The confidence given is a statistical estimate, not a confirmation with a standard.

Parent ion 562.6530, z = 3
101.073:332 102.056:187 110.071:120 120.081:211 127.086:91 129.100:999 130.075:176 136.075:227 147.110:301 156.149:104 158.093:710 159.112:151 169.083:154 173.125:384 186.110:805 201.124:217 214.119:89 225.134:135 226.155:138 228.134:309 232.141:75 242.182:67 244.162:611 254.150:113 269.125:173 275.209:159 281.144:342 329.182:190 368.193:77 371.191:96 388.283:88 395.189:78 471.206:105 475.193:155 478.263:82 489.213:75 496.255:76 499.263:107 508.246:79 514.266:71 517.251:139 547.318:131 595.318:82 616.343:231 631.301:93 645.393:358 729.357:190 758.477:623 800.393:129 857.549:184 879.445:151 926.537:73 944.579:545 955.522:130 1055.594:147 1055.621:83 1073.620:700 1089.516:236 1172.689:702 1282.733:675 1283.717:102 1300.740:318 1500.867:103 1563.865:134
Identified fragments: 158.093 -> a_2, 1172.689 -> y_10, 1073.620 -> y_9, 1282.733 -> y_11-H2O, 758.477 -> y_6, 944.579 -> y_8, 645.393 -> y_5, 101.073 -> imm Q, 1300.740 -> y_11, 329.182 -> internal TVQ, 102.056 -> imm E, 857.549 -> y_7, 269.125 -> b_3-H2O, 275.209 -> y_2, 1500.867 -> y_13, 1283.717 -> y_11-NH3, 371.191 -> internal IEQ, 1055.621 -> y_9-H2O, 595.318 -> b_6-H2O, 368.193 -> b_4-H2O, 496.255 -> b_5-H2O, 514.266 -> b_5
Rank 1: NATVQVESVIEQLKK - 99%
PTMs: none | Chemical formula: C73H128N20O25 | Error: +0.7 ppm | Bonds covered: 9 of 14 | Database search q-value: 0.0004 | Neutral mass: 1684.937 Da

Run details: Cleaved with trypsin.